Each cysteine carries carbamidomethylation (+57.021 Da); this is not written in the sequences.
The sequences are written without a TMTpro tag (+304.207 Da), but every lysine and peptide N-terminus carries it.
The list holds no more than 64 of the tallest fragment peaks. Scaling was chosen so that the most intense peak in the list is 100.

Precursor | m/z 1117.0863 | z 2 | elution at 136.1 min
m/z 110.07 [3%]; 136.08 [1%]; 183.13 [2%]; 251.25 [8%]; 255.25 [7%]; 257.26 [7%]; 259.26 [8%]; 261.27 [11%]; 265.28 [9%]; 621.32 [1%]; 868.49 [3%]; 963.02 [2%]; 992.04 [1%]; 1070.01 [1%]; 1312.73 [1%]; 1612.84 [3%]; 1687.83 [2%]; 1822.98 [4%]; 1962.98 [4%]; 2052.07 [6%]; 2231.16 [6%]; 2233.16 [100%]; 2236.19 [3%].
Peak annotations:
Imm-H 110.07
Imm-Y 136.08
y(6)+ 621.32
b(5)+ 868.49
b(9)+ 1312.73
b(12)+ 1612.84
b(14)+ 1822.98
b(17)+ 2052.07
precursor+ 2233.16
Rank 1: YVAVMPPHIGDQPLTGAY
Conf.: 0.90
Molecular formula: C97[13C]7H158N22[15N]2O28S
Precursor mass error: +0.3 ppm
Share of listed intensity explained: 64%
Bonds covered: 5 of 17
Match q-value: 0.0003
Peptide ends: one end was not made by the enzyme
Order not fixed by the main ion series: Y1-M5, P6-I9, G10-Q12, P13-L14, T15-A17

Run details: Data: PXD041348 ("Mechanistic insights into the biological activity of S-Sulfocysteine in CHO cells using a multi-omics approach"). The sample was taken from Cricetulus griseus. Experimental condition: run type: fraction series; strain: CHO-K1 GS; material: cells; extract: tryptic peptides, high pH reversed-phase fraction; fraction: fraction 3. The digestion used trypsin. Mass spectrometer: timsTOF Pro.